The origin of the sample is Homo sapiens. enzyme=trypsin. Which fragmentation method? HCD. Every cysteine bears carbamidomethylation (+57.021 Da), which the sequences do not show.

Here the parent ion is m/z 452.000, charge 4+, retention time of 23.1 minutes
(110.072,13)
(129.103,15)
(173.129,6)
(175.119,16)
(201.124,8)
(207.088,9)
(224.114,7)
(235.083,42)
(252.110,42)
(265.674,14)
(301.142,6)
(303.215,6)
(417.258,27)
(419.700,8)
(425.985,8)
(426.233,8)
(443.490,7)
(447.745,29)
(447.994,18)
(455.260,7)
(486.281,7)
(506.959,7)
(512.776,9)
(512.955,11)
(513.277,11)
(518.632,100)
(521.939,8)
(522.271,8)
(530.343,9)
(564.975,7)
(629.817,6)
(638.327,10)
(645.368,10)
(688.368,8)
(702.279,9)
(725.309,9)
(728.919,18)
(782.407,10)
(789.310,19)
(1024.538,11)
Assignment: NHPPRKISTEDINKR
ID confidence: 99%
PTMs: none
Formula: C76H129N27O24
Calculated mass: 1803.9704 Da
Explained intensity: 67%
From protein: Cyclin-dependent kinase 16 (CDK16, Q00536)
Residues: 103-117
Observed mass: 1803.971 Da
Marked peaks: imm(H) at 110.072 | internal IS-CO at 173.129 | y1 at 175.119 | internal IS at 201.124 | a2 at 224.114 | b2-NH3 at 235.083 | b2 at 252.110 | y4++ at 265.674 | y2 at 303.215 | y3 at 417.258 | prec-NH3++++ at 447.745 | prec-NH3++++ M+1 at 447.994 | y12+++ at 486.281 | y13+++ at 518.632 | y4 at 530.343 | b11-NH3++ at 629.817 | b11++ at 638.327 | y5 at 645.368 | y12++ at 728.919